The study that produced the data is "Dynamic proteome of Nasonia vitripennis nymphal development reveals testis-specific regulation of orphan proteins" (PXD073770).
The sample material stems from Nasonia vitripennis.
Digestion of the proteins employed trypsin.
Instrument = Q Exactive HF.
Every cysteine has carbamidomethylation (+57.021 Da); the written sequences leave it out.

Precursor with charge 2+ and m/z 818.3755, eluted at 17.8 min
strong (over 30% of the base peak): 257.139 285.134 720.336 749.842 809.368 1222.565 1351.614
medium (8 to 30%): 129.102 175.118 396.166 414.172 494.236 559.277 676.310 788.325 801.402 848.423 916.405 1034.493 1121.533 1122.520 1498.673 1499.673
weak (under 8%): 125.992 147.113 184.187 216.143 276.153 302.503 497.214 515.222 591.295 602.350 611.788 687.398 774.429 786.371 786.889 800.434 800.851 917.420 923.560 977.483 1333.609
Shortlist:
* HFETSGEKPETMSR, probability 0.99
PTMs: none
Chemical formula: C68H106N20O25S
Precursor error: +0.4 ppm
Matched intensity: 80%
Cleavages seen: 10 of 13
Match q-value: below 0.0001
Taxon: Nasonia vitripennis
Identified fragments: 175.12 is y1, 257.14 is a2, 285.13 is b2, 396.17 is b3-H2O, 414.17 is b3, 494.24 is y4, 497.21 is b4-H2O, 515.22 is b4, 611.79 is y11++, 676.31 is y12++, 720.34 is y6, 749.84 is y13++, 788.33 is b7, 809.37 is precursor-H2O++, 848.42 is y7, 916.41 is b8, 977.48 is y8, 1034.49 is y9, 1121.53 is y10, 1222.57 is y11, 1333.61 is y12-H2O, 1351.61 is y12, 1498.67 is y13, 1499.67 is y13 M+1